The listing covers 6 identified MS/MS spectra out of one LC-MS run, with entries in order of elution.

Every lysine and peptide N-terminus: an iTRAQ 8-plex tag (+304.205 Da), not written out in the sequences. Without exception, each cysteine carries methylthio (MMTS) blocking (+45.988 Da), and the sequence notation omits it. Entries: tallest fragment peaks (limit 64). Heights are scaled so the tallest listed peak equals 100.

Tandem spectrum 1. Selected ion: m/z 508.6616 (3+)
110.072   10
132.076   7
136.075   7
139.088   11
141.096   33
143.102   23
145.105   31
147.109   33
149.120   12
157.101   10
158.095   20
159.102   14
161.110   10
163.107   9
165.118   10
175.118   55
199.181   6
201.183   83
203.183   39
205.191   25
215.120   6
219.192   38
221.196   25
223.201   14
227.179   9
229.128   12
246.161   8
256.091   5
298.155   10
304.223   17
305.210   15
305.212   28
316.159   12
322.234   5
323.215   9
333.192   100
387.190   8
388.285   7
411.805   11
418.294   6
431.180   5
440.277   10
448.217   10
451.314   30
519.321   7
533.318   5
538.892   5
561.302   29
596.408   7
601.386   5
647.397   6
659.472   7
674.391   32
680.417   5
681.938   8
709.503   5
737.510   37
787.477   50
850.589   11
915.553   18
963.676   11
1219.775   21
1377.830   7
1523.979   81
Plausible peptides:
  KLILDSAR: firm, 99%
Ion assignments: 158.095 y1-17, 175.118 y1, 229.128 y2-17, 246.161 y2, 305.212 intact tag, 316.159 y3-17, 333.192 y3, 387.190 int LDSA, 431.180 y4-17, 448.217 y4, 538.892 b4^2, 561.302 y5, 596.408 b5^2, 674.391 y6, 737.510 b1, 787.477 y7, 850.589 b2, 963.676 b3, 1523.979 precursor

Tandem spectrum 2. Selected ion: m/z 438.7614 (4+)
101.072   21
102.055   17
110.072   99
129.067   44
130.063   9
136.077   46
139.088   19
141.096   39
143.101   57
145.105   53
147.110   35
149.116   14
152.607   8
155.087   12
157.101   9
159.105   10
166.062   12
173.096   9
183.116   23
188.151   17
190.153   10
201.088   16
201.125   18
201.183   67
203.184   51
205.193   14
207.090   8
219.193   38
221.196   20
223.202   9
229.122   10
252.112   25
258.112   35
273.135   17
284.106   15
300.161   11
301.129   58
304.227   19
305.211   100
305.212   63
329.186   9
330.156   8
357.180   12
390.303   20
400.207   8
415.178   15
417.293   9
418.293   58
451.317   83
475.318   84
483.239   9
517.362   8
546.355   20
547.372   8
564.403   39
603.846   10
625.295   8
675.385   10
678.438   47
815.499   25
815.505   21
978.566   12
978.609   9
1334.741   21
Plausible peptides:
  IGAEVYHNLK: firm, 99%
Ion assignments: 102.055 immonium E, 110.072 immonium H, 136.077 immonium Y, 305.212 intact tag, 357.180 int GAEV, 390.303 a1, 418.293 b1, 451.317 y1, 475.318 b2, 546.355 b3, 547.372 y2-17, 564.403 y2, 603.846 y7^2, 678.438 y3, 815.505 y4, 978.566 y5, 1334.741 y9

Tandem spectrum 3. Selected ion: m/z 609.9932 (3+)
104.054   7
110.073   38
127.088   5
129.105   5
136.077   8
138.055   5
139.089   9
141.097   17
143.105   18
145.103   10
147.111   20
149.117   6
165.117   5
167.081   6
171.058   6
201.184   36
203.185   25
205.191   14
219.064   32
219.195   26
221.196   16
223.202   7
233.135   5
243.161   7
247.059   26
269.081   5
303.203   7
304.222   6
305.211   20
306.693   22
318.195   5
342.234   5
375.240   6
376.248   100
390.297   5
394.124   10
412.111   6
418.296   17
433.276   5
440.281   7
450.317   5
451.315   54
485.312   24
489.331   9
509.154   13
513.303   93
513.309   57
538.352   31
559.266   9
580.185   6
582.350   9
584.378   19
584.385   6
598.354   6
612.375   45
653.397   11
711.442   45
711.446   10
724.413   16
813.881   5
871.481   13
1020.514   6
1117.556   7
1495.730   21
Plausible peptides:
  AHVVPCFDASK: firm, 99%
Ion assignments: 110.073 immonium H, 305.211 intact tag, 306.693 b3^2, 376.248 b1, 394.124 int PCF, 451.315 y1, 485.312 a2, 509.154 int PCFD, 513.309 b2, 538.352 y2, 559.266 y7^2, 580.185 int PCFDA, 584.385 a3, 612.375 b3, 711.446 b4, 724.413 y4, 871.481 y5

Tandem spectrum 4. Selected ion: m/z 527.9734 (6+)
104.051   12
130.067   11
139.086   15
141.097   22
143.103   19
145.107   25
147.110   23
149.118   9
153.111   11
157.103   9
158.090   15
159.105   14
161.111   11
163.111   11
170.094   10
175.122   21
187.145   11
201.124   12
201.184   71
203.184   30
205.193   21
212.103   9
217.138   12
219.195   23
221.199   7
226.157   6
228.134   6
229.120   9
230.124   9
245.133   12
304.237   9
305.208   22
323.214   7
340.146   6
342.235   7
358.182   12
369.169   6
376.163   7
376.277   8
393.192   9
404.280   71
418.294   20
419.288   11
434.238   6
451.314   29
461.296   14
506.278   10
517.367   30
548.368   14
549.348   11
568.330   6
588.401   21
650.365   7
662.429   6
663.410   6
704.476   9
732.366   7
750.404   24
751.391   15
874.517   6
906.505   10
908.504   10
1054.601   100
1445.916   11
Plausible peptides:
  VLAGQTLDINMAGEPKPDRPK: good, 90%
Ion assignments: 104.051 immonium M, 404.280 b1, 451.314 y1, 517.367 b2, 548.368 y2, 568.330 y10^3, 588.401 b3, 704.476 y3, 874.517 b6, 908.504 y11-18^2, 1445.916 y7

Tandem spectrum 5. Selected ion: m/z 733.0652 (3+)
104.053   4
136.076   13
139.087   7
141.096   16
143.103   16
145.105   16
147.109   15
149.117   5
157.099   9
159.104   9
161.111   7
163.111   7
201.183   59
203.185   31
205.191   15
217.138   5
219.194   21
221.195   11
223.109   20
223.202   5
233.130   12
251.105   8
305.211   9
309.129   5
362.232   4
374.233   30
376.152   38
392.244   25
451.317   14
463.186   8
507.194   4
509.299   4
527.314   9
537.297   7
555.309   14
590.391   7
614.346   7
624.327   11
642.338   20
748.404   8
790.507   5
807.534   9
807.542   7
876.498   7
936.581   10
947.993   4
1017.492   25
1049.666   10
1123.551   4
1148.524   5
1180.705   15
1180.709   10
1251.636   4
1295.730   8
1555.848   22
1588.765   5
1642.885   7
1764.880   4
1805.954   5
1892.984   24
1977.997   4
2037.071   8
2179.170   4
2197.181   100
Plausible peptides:
  SYSPYDMLESIRK: firm, 99%
Ion assignments: 104.053 immonium M, 136.076 immonium Y, 305.211 intact tag, 376.152 int PYD, 392.244 b1, 451.317 y1, 463.186 int SPYD, 507.194 int PYDM, 527.314 a2, 537.297 b2-18, 555.309 b2, 590.391 y2-17, 614.346 a3, 624.327 b3-18, 642.338 b3, 790.507 y4-17, 807.534 y4, 936.581 y5, 1017.492 b6, 1049.666 y6, 1148.524 b7, 1180.705 y7, 1295.730 y8, 1555.848 y10, 1642.885 y11, 1805.954 y12, 2197.181 precursor

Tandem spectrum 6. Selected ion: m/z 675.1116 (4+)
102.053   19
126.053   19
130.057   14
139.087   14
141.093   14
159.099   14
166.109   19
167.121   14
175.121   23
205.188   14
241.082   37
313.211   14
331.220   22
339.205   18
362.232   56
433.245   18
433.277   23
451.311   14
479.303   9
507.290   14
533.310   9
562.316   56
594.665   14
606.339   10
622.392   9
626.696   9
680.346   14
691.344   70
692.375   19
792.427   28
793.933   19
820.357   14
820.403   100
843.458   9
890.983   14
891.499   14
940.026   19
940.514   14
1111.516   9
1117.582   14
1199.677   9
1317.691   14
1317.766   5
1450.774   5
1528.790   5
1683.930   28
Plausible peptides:
  GAEEEPPPPLQAVLVADSFDRR: firm, 99%
Ion assignments: 175.121 y1, 313.211 y2-18, 331.220 y2, 339.205 int PLQ, 362.232 b1, 433.277 b2, 507.290 int PPLQA, 533.310 int PPPLQ, 562.316 b3, 622.392 int PLQAVL, 680.346 y5, 691.344 b4, 793.933 y14^2, 820.403 b5, 890.983 y16^2, 1683.930 y15

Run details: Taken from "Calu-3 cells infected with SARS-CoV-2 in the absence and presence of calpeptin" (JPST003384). Sample from Homo sapiens. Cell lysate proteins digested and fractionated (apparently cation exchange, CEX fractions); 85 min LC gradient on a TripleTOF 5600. Enzymatic digestion was performed using trypsin. The peptides were measured on TripleTOF 5600.